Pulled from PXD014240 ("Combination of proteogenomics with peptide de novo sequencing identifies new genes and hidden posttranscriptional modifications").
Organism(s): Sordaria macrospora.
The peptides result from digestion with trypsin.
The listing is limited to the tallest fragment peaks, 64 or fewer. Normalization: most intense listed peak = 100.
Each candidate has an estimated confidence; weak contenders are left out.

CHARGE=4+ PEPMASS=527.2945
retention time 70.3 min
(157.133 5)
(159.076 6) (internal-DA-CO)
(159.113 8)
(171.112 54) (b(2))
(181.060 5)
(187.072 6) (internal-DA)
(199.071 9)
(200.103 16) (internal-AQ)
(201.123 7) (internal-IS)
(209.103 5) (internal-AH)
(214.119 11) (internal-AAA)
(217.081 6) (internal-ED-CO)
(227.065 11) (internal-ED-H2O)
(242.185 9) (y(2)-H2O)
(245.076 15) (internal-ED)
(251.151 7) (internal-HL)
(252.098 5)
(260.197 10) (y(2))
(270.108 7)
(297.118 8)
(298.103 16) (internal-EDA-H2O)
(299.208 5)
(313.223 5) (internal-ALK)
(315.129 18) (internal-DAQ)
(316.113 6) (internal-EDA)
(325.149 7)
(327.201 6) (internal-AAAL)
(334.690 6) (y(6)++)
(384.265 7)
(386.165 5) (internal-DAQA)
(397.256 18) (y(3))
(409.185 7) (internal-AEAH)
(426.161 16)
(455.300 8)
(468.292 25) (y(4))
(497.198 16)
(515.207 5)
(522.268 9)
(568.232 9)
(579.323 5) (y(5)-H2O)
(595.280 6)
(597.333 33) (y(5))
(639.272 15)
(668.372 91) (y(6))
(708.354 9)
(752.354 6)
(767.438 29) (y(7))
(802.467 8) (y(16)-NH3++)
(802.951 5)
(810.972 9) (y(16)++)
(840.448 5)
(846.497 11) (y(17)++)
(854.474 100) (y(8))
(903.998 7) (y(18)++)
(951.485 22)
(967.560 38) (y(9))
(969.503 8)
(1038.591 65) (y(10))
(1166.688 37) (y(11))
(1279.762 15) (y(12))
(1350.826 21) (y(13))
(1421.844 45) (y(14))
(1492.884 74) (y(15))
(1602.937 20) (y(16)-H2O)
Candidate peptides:
* AVEDAQAAALKAISVAEAHLK (confidence 0.99)
Mods: none
Chemical formula: C92H156N26O30
Calculated monoisotopic mass: 2105.1481 Da
Intensity explained: 81%
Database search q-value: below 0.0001
Organism: Sordaria macrospora
Precursor neutral mass: 2105.149 Da
Residues the ladder does not order: A1-V2, L20-K21